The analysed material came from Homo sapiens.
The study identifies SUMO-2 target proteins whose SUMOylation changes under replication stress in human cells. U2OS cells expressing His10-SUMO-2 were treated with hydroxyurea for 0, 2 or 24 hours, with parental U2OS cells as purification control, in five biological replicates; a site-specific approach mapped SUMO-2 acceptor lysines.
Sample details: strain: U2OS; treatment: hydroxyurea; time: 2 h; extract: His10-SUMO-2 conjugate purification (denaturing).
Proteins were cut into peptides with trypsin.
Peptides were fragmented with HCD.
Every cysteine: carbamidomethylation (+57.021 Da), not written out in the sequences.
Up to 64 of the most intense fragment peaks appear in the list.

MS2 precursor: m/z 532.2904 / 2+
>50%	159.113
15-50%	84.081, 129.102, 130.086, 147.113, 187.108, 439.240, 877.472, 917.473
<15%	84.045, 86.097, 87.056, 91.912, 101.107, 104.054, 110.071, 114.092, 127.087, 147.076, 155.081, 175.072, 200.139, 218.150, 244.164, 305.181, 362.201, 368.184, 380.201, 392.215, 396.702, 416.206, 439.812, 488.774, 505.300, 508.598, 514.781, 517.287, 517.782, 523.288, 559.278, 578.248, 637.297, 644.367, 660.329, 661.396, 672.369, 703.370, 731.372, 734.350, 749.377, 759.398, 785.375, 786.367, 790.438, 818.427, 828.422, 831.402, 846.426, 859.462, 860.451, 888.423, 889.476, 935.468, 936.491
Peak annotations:
159.113,a2
877.472,y8
147.113,y1
129.102,y1-H2O
130.086,y1-NH3
84.081,K-NH3 immonium
187.108,b2
917.473,b9
439.240,y8^2
523.288,precursor-H2O^2
218.150,y2
860.451,y8-NH3
889.476,a9
488.774,y9^2
846.426,b8
859.462,y8-H2O
759.398,b7
559.278,b5
661.396,y6
305.181,y3
392.215,y4
790.438,y7
200.139,y2-H2O
644.367,y6-NH3
672.369,b6
147.076,SS-CO internal
505.300,y5
101.107,K immonium
828.422,b8-H2O
84.045,E-H2O immonium
175.072,SS internal
86.097,L/I immonium
380.201,b7^2
Call: SVSERLSSAK
Conf.: 99%
Runners-up: -
Modifications: none
Elemental formula: C43H78N14O17
Calculated mass: 1062.5669 Da
Matched intensity: 81%
Organism: Homo sapiens
Order not fixed by the main ion series: none